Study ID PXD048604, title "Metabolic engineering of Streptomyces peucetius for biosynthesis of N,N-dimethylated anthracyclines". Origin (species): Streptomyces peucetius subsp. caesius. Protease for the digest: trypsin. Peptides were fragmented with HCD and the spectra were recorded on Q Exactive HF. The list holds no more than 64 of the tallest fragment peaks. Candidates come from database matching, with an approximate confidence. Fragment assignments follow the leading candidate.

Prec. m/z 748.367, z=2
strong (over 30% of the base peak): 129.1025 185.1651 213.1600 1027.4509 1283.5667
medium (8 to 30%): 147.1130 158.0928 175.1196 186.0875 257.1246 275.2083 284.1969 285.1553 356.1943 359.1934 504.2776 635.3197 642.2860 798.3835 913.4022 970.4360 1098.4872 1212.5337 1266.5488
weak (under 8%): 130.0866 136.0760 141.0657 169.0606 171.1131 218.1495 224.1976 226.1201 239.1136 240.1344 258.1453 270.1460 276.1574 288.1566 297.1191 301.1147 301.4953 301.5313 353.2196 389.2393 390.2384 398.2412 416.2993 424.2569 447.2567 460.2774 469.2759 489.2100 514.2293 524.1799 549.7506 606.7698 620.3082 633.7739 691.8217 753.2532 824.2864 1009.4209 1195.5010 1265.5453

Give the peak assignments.
y1 +K 147.1130 | y2 +K 275.2083 | y3 +D 390.2384 | y4 +G 447.2567 | y5 +G 504.2776 | y6 +M 635.3197 | y7 +Y 798.3835 | y8 +D 913.4022 | y9 +G 970.4360 | y10 +G 1027.4509 | y10(2+) 514.2293 | y11 +A 1098.4872 | y11(2+) 549.7506 | y12 +N 1212.5337 | y12(2+) 606.7698 | y13 +A 1283.5667 | y13(2+) 642.2860 | y14(2+) +V 691.8217 | b2 +IV 213.1600 | b3 +A 284.1969 | b4 +N 398.2412 | b5 +A 469.2759 | y1-H2O 129.1025 | y1-NH3 130.0866 | y12-NH3 1195.5010 | y13-NH3 1266.5488 | y13-NH3(2+) 633.7739 | a2 185.1651 | internal-AN-CO 158.0928 | internal-VA 171.1131 | internal-AN 186.0875 | internal-ANA 257.1246 | internal-VAN 285.1553 | internal-AGGD 301.1147 | internal-VANA 356.1943 | Imm-Y 136.0760

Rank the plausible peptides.
IVANAGGDYMGGDKK
Posterior probability: 0.99
Other contenders: -

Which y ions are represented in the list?
y1, y2, y3, y4, y5, y6, y7, y8, y9, y10, y11, y12, y13 and y14.